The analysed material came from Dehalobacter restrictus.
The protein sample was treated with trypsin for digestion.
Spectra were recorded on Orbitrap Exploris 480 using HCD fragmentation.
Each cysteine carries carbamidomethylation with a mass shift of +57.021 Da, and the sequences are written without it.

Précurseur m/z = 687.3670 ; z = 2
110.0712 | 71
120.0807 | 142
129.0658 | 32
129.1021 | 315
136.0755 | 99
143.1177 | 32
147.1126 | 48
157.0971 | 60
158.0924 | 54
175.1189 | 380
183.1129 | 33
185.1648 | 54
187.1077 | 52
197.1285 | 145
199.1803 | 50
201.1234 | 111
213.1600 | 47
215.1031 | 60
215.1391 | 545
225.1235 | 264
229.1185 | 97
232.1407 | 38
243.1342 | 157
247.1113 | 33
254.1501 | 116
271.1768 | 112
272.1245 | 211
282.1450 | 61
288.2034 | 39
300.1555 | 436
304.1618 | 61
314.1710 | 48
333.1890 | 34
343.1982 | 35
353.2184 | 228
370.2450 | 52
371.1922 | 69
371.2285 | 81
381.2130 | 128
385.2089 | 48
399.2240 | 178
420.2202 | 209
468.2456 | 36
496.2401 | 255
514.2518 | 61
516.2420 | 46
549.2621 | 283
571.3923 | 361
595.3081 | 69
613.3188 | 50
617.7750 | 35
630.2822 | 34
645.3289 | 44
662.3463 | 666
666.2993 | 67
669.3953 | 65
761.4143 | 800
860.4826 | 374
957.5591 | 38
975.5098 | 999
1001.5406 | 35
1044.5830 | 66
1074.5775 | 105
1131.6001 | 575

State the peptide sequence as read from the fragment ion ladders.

For the precursor at m/z 687.3670 in charge state 2+, the neutral mass is 1372.719 Da.

Start at 19.018 (water plus a proton) and follow the y series from the C-terminus:
y1 175.1189: +156.1011 = R
y2 232.1407: +57.0218 = G
y3 333.1890: +101.0483 = T
y4 420.2202: +87.0312 = S
y5 549.2621: +129.0419 = E
y6 662.3463: +113.0842 = L/I
y7 761.4143: +99.0680 = V
y8 860.4826: +99.0683 = V
y9 975.5098: +115.0272 = D
y10 1074.5775: +99.0677 = V
y11 1131.6001: +57.0226 = G
Mass difference, last y ion to MH+: 242.13 = a gap consistent with E + L/I, or K + N

b ions: N-terminus first, starting mass one proton (1.007):
b2 243.1342: +242.1269 = a gap consistent with E + L/I, or K + N
b3 300.1555: +57.0213 = G
b4 399.2240: +99.0685 = V
b5 514.2518: +115.0278 = D
b6 613.3188: +99.0670 = V

Reading, N- to C-terminus: {242.1269}GVDVVLESTGR (unresolved stretches are given as masses). Any L could be I.

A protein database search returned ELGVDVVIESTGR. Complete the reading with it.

242.1269 Da is EL, whose residues add up to 242.127.
The peptide's calculated mass is 1372.720 Da.

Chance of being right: 0.99
Peak identities:
int(GV-CO): 129.10
int(GV): 157.10
y1-NH3+: 158.09
y1+: 175.12
int(VI-CO): 185.16
int(VD-CO): 187.11
int(VI): 213.16
int(VD): 215.10
a2+: 215.14
b2-H2O+: 225.12
y2+: 232.14
b2+: 243.13
int(GVD): 272.12
b3-H2O+: 282.15
b3+: 300.16
int(VDV): 314.17
y3+: 333.19
int(GVDV): 371.19
a4+: 371.23
y7++: 381.21
int(LGVD): 385.21
b4+: 399.22
y4+: 420.22
b5-H2O+: 496.24
b5+: 514.25
y5+: 549.26
b6-H2O+: 595.31
b6+: 613.32
y6+: 662.35
y7+: 761.41
y8+: 860.48
y9+: 975.51
y10+: 1074.58
y11+: 1131.60